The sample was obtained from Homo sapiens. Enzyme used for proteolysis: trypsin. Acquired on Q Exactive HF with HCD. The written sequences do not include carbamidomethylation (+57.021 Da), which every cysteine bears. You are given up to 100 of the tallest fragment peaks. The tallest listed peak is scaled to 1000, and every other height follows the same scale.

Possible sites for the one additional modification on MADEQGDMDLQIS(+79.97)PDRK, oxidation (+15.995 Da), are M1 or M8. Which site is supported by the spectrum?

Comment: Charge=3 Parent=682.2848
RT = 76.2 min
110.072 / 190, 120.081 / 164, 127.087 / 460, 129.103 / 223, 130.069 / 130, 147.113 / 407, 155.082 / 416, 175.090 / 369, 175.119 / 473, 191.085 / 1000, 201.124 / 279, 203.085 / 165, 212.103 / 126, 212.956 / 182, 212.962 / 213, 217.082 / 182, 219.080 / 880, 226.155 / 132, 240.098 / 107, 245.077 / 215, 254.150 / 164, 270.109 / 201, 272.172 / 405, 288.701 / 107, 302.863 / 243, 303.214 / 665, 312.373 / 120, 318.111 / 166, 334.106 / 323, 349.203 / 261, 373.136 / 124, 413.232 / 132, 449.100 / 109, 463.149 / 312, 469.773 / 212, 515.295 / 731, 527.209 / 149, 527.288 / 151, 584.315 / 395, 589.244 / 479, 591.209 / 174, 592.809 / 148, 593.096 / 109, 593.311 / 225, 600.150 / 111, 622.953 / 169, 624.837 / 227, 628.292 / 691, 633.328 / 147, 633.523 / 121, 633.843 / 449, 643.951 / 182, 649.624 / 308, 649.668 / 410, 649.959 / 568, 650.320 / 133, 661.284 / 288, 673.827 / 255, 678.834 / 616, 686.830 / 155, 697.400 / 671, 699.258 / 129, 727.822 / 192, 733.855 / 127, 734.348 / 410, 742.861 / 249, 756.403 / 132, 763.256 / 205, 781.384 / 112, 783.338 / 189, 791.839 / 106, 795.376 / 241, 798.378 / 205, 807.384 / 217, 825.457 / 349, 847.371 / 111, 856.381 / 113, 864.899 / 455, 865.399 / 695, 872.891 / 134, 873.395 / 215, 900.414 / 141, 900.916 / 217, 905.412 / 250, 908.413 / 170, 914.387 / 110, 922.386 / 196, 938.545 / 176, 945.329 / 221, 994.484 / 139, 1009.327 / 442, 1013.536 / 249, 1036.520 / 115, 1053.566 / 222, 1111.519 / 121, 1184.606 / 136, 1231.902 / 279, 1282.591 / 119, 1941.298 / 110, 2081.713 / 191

Assigned site M1: M(+15.99)ADEQGDMDLQIS(+79.97)PDRK. Fits M1, not M8: b2 at 219.080, b3 at 334.106 and b4 at 463.149.

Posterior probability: 99%
Interpreted peaks:
147.113,y1
303.214,y2
515.295,y4
795.376,y6
1036.520,y8
1282.591,y10
727.822,y12(2+)
856.381,y14(2+)
219.080,b2
334.106,b3
463.149,b4
591.209,b5
763.256,b7
1009.327,b9
129.103,y1-18
584.315,y5-98
697.400,y6-98
349.203,y6-98(2+)
825.457,y7-98
413.232,y7-98(2+)
938.545,y8-98
469.773,y8-98(2+)
1053.566,y9-98
527.288,y9-98(2+)
1184.606,y10-98
592.809,y10-98(2+)
650.320,y11-98(2+)
678.834,y12-98(2+)
742.861,y13-98(2+)
783.338,y13-17(2+)
807.384,y14-98(2+)
847.371,y14-18(2+)
864.899,y15-98(2+)
900.414,y16-98(2+)
155.082,b2-64
270.109,b3-64
527.209,b5-64
699.258,b7-64
945.329,b9-64
191.085,a2
649.624,precursor-98(3+)
217.082,int(DE-28)
245.077,int(DE)
373.136,int(DEQ)
649.959,precursor-98(3+) iso1
865.399,y15-98(2+) iso1
900.916,y16-98(2+) iso1